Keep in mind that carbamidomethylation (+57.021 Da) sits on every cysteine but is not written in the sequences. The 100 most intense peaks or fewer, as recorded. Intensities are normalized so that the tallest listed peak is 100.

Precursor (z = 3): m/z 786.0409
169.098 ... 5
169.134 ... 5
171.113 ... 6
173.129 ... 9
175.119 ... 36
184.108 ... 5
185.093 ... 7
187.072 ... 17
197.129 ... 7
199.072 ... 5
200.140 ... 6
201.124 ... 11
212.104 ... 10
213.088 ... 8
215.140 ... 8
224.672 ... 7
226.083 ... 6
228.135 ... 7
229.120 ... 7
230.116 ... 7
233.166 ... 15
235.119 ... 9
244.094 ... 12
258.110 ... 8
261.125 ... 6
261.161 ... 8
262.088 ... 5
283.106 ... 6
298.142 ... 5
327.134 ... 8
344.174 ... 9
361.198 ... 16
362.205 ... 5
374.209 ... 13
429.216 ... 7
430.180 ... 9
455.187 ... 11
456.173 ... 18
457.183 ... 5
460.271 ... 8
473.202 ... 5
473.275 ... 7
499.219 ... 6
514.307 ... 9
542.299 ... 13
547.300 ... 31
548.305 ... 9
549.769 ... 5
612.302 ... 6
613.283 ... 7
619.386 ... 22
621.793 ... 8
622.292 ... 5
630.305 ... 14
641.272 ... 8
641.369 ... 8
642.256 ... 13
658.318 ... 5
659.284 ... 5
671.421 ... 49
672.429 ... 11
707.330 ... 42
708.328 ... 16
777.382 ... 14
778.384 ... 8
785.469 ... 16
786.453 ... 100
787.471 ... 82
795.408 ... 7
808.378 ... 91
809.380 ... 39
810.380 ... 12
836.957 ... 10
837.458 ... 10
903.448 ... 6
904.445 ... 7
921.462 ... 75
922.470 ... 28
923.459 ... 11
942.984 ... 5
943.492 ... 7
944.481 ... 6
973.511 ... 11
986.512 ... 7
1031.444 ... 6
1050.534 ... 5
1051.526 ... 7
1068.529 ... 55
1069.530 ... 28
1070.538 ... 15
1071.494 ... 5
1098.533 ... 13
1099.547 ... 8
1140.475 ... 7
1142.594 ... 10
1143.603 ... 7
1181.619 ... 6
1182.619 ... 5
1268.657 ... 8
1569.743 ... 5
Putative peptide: QTNEWKDGESLFLTCSVWR
Reliability: 99%
Modifications: only the fixed ones | Molecular formula: C104H154N28O33S | Calculated monoisotopic mass: 2355.0954 Da | Error: +2.3 ppm | Intensity explained: 53% | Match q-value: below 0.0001 | Protein match: Single-stranded DNA-binding protein (OGH68_18500, A0ABY6I8T7) | Location: 43-61 | Species: Streptomyces peucetius | Residues the ladder does not order: Q1-T2, N3-E4, D7-E9
Fragment ions: 175.119 (y1+); 361.198 (y2+); 460.271 (y3+); 547.300 (y4+); 707.330 (y5+); 808.378 (y6+); 921.462 (y7+); 1068.529 (y8+); 1181.619 (y9+); 1268.657 (y10+); 1569.743 (y13+); 230.116 (b2+); 473.202 (b4+); 659.284 (b5+); 344.174 (y2-NH3+); 903.448 (y7-H2O+); 904.445 (y7-NH3+); 1050.534 (y8-H2O+); 212.104 (b2-H2O+); 213.088 (b2-NH3+); 327.134 (b3-NH3+); 455.187 (b4-H2O+); 456.173 (b4-NH3+); 641.272 (b5-H2O+); 642.256 (b5-NH3+); 173.129 (internal SL-CO); 187.072 (internal GE); 197.129 (internal LT-H2O); 201.124 (internal SL); 215.140 (internal LT); 226.083 (internal NE-H2O); 233.166 (internal LF-CO); 244.094 (internal NE); 261.161 (internal LF); 262.088 (internal TC); 362.205 (y2+ isotope); 548.305 (y4+ isotope); 708.328 (y5+ isotope); 809.380 (y6+ isotope); 810.380 (y6+ 2nd isotope); 922.470 (y7+ isotope); 1069.530 (y8+ isotope); 1070.538 (y8+ 2nd isotope); 1182.619 (y9+ isotope)

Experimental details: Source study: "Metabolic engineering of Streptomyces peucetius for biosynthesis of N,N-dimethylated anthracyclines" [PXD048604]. Sample species: Streptomyces peucetius subsp. caesius. Digest: trypsin. These are HCD spectra acquired on Q Exactive HF.